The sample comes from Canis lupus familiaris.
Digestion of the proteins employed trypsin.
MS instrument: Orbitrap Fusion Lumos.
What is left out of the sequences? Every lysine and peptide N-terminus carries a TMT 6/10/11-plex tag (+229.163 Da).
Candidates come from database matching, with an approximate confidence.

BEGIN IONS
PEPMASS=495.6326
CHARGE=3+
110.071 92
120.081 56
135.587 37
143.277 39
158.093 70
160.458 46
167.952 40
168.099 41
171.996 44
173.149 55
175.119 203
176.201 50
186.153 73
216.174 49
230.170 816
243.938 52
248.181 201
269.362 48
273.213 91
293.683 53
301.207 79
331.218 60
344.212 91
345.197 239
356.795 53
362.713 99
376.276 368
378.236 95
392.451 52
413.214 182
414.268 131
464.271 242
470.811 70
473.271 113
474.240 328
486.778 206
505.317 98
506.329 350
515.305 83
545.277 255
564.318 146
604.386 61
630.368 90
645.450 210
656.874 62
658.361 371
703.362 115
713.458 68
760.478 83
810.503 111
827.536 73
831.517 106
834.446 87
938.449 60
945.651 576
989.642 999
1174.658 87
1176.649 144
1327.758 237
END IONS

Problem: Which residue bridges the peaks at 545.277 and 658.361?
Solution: gap=113.084; residue=leucine or isoleucine (L/I); residue mass=113.084

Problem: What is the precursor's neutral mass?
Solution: Taking the proton mass 1.00728 off the m/z and then multiplying by 3 gives 1483.876 Da.

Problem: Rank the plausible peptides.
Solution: EDALPTRPK
Probability: 0.95

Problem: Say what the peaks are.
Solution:
m/z 230.170: tag ion
m/z 658.361: b4
m/z 376.276: y1
m/z 506.329: y7²⁺
m/z 474.240: b2
m/z 545.277: b3
m/z 414.268: y5²⁺
m/z 810.503: y5-NH3
m/z 630.368: a4
m/z 827.536: y5
m/z 470.811: y6²⁺
m/z 713.458: y4-NH3
m/z 331.218: a1

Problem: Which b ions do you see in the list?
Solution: b2, b3 and b4.

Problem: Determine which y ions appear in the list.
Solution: y1, y5, y6 and y7.